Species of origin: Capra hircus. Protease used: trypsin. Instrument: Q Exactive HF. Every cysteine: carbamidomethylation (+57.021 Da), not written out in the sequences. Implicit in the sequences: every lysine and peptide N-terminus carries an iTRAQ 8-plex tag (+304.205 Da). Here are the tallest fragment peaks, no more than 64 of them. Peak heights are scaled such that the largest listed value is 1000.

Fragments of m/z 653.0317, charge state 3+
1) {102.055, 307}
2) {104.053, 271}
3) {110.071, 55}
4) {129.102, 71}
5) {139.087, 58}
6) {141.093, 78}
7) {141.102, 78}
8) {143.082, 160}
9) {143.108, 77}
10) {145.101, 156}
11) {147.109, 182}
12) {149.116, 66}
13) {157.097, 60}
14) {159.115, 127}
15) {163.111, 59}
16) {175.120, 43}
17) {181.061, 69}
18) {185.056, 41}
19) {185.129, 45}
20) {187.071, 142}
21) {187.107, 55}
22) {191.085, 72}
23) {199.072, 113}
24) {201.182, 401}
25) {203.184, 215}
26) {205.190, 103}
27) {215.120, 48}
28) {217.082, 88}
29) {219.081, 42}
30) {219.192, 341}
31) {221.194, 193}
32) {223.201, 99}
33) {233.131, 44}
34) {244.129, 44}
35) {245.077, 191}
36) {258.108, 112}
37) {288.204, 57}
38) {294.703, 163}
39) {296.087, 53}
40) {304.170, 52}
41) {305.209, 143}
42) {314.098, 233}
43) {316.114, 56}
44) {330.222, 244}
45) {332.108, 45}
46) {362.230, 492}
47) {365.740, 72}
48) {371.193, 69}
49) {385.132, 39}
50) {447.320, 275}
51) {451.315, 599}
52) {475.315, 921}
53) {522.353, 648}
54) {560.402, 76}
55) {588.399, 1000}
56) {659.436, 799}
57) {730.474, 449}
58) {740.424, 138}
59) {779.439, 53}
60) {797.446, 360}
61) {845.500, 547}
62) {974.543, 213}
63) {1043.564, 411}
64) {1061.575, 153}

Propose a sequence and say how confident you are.
GILAADESVGSMAK
Probability correct: 0.99

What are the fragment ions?
imm. E (102.055) | imm. M (104.053) | int VG-CO (129.102) | int AA (143.082) | int VG (157.097) | int LA (185.129) | int AD (187.071) | int SV (187.107) | int SM-CO (191.085) | int ES-H2O (199.072) | int ES (217.082) | int SM (219.081) | int SVG (244.129) | int DE (245.077) | int AAD (258.108) | tag ion (305.209) | int DES-H2O (314.098) | int ADE (316.114) | int DES (332.108) | b1 (362.230) | int LAAD (371.193) | a2 (447.320) | y1 (451.315) | b2 (475.315) | y2 (522.353) | a3 (560.402) | b3 (588.399) | b4 (659.436) | b5 (730.474) | y4 (740.424) | y5-H2O (779.439) | y5 (797.446) | b6 (845.500) | b7 (974.543) | b8-H2O (1043.564) | b8 (1061.575)

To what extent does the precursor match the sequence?
Expected m/z 653.0343; deviation -4.0 ppm.

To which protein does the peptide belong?
Fructose-bisphosphate aldolase (ALDOC, A0A452DZ70), residues 158 to 171.

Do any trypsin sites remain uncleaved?
No.

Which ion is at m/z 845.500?
The signal at m/z 845.500 is annotated b6: the first 6 residues (GILAAD), charge 1+.